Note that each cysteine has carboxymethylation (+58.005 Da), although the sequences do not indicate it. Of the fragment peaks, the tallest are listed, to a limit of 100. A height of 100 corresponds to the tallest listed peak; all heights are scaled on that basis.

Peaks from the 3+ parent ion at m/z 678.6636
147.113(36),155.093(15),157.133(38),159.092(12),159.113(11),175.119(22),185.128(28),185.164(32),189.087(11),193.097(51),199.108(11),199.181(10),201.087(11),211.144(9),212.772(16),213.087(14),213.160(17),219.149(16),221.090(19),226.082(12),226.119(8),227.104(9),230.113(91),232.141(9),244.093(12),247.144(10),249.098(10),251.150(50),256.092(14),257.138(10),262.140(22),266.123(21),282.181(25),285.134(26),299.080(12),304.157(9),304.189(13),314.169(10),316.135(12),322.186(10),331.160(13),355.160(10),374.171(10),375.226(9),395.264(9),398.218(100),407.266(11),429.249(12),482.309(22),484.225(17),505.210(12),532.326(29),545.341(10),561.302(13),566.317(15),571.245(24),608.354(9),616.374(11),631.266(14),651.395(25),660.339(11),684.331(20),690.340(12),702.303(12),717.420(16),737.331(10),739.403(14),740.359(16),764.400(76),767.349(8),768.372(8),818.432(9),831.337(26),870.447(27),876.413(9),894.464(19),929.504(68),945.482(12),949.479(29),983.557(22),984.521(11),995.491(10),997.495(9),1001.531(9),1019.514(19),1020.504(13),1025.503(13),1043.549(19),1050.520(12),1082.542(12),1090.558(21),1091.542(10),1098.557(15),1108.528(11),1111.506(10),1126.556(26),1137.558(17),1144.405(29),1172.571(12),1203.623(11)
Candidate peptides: {"HQAFM(ox)AELASNKEWLDK": 0.99}
Calculated mass: 2032.9677 Da
Error: +0.6 ppm
Observed mass: 2032.969 Da
Residues the ladder does not order: H1-Q2, A3-F4, S10-N11
Annotation: 147.113 (y1); 159.092 (imm(W)); 249.098 (b2-NH3); 262.140 (y2); 266.123 (b2); 316.135 (b5²⁺); 375.226 (y3); 484.225 (b4); 561.302 (y4); 631.266 (b5); 690.340 (y5); 702.303 (b6); 737.331 (b13²⁺); 767.349 (b7-CH4SO); 818.432 (y6); 831.337 (b7); 876.413 (y15-NH3²⁺); 1019.514 (y8); 1090.558 (y9); 1203.623 (y10)
Looks chimeric with: ALENPDTASLLGR, 2+, precursor 678.86. Ions: 175.119 (y1); 185.128 (b2); 232.141 (y2); 314.169 (b3); 545.341 (y5); 616.374 (y6); 717.420 (y7); 929.504 (y9); 1043.549 (y10)

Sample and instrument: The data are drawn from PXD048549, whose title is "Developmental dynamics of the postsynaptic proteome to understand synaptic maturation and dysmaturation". The study covers Callithrix jacchus and Mus musculus. Postsynaptic density purified by differential and sucrose gradient centrifugation; reduction, carboxymethylation, desalting, trypsin digestion; nano-LC C18 250 min gradient on Q Exactive HF-X, positive mode, top-10 data-dependent acquisition, label-free quantification. Sample conditions: health: normal; time: adult; extract: postsynaptic density fraction. The peptides come from proteins digested with trypsin. Acquired on Q Exactive HF-X with HCD.